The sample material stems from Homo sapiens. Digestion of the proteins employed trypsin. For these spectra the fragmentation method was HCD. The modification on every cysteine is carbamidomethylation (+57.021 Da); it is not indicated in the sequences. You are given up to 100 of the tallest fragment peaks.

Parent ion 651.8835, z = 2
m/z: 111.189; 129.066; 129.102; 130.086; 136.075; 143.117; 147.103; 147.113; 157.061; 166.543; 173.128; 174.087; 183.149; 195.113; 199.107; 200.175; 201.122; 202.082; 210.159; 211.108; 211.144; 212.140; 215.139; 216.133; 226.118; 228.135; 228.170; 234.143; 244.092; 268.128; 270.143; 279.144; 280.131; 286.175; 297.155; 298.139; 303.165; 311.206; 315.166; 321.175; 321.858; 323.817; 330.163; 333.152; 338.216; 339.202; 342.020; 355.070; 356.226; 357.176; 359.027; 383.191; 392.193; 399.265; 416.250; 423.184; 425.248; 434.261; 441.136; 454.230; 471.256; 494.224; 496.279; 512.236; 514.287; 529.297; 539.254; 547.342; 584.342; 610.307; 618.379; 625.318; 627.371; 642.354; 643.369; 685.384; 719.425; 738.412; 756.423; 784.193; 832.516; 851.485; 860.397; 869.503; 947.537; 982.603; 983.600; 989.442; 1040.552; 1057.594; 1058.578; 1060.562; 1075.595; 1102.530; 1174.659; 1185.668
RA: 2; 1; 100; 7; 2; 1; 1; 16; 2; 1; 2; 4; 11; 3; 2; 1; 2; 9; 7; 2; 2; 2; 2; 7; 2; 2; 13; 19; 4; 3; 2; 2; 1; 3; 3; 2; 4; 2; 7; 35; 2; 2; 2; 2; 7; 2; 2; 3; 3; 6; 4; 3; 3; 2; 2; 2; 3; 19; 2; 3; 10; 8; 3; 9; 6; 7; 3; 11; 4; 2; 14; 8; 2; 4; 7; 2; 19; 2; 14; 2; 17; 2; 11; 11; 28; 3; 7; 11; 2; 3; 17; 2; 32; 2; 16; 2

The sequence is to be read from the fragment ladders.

For the precursor at m/z 651.8835 in charge state 2+, the neutral mass is 1301.752 Da.

y ladder (C-terminus first), start = water + proton (19.018):
y1 147.113: +128.095 = K
y2 234.143: +87.030 = S
y3 321.175: +87.032 = S
y4 434.261: +113.086 = L/I
y5 547.342: +113.081 = L/I
y6 618.379: +71.037 = A
y7 719.425: +101.046 = T
y8 832.516: +113.091 = L/I
y9 947.537: +115.021 = D
y10 1075.595: +128.058 = Q
y11 1174.659: +99.064 = V
What remains between the final y ion and the whole peptide (MH+)? 128.10 = K

b series, reading in from the N-terminus, initial value a proton (1.007):
b2 228.170: +227.163 = possibly K + V
b3 356.226: +128.056 = Q
b4 471.256: +115.030 = D
b5 584.342: +113.086 = L/I
b6 685.384: +101.042 = T
b7 756.423: +71.039 = A
b8 869.503: +113.080 = L/I
b9 982.603: +113.100 = L/I
MH+ less water exceeds the last b ion by 302.15, corresponding to residues not identified by this step

This spectrum was matched to KVQDLTALLSSK, which has a computed mass of 1301.755 Da. The masses do not tell L from I, so that choice is not read from the ladders.

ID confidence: 99%
Identified fragments:
147.113  y1
234.143  y2
321.175  y3
434.261  y4
547.342  y5
618.379  y6
719.425  y7
832.516  y8
947.537  y9
1075.595  y10
1174.659  y11
228.170  b2
356.226  b3
471.256  b4
584.342  b5
685.384  b6
756.423  b7
869.503  b8
982.603  b9
129.102  y1-H2O
130.086  y1-NH3
216.133  y2-H2O
303.165  y3-H2O
416.250  y4-H2O
1057.594  y10-H2O
1058.578  y10-NH3
529.297  y10-H2O 2+
210.159  b2-H2O
211.144  b2-NH3
338.216  b3-H2O
339.202  b3-NH3
454.230  b4-NH3
738.412  b7-H2O
851.485  b8-H2O
200.175  a2
643.369  prec-NH3 2+
173.128  int. LS-CO
201.122  int. LS
215.139  int. LT
228.135  int. VQ
244.092  int. QD
286.175  int. LTA
330.163  int. DLT
357.176  int. QDL